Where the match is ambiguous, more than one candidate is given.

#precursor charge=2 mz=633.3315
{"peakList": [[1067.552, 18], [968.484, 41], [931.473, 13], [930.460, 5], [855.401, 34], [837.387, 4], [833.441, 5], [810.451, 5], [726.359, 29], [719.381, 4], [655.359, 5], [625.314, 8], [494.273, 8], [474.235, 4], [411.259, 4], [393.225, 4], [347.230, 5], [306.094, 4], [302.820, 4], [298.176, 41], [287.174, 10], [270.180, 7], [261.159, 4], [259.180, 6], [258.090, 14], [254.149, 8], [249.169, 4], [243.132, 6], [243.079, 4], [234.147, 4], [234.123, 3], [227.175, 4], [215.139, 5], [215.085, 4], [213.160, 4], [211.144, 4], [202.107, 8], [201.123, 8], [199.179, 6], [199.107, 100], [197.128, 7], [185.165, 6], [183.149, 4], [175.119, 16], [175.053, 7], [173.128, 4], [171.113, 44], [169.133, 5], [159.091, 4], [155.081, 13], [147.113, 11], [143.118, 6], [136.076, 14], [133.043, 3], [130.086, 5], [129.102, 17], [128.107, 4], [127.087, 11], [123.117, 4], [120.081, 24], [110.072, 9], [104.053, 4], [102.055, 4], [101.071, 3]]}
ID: [Delta:H(2)C(2)]-TAVLETMTAFR
Confidence: 80%
Observed mass: 1264.648 Da
Assignments: b2+ 199.107, a2+ 171.113, y8+ 968.484, b3+ 298.176, y7+ 855.401, y6+ 726.359, immonium F 120.081, y9+ 1067.552, y1+ 175.119, y5+ 625.314, y4+ 494.273, a3+ 270.180, internal LE 243.132, internal VL-CO 185.165, internal LE-CO 215.139, internal VL 213.160, y7-H2O+ 837.387, immonium E 102.055, b4+ 411.259, immonium M 104.053, y3+ 393.225

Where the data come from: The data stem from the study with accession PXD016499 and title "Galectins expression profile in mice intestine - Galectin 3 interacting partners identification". Sample from Mus musculus. Experimental condition: strain: C57BL/6; material: jejunum enterocytes. Protein digestion was performed with trypsin. Fragmentation method: HCD.